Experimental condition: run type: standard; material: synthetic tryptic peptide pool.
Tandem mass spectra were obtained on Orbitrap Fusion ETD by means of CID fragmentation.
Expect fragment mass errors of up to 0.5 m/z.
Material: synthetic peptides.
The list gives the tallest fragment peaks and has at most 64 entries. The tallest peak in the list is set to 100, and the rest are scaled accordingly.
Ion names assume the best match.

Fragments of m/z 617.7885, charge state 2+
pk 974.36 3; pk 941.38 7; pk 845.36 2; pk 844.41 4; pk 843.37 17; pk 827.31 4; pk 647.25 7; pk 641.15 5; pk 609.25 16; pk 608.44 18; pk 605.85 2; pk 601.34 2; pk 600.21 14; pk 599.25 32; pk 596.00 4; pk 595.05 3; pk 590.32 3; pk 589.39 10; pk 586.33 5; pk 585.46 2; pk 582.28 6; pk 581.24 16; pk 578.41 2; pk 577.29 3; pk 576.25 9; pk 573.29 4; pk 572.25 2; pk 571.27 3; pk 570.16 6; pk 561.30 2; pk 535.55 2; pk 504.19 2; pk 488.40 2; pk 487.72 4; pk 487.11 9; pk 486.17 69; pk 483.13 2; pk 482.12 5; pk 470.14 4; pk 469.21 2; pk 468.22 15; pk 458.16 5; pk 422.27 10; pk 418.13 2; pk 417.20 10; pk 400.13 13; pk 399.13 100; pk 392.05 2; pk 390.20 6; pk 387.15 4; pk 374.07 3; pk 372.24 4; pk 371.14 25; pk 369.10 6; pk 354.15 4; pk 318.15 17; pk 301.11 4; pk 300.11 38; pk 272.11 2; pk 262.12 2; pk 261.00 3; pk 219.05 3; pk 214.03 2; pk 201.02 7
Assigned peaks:
390.20: y3+ +QSR
576.25: y4+ +W
647.25: y5+ +A
843.37: y7+ +PV
422.27: y7++
974.36: y8+ +M
261.00: b2+ +EM
392.05: b3+ +M
845.36: b7+
374.07: b3-H2O+
570.16: b5-H2O+
641.15: b6-H2O+
827.31: b7-H2O+
577.29: y4+ M+1
844.41: y7+ M+1
Candidate: EMMPVAWQSR (0.90)
Mods: none
Calculated mass: 1233.5634 Da
Error: -0.8 ppm
Measured neutral mass: 1233.562 Da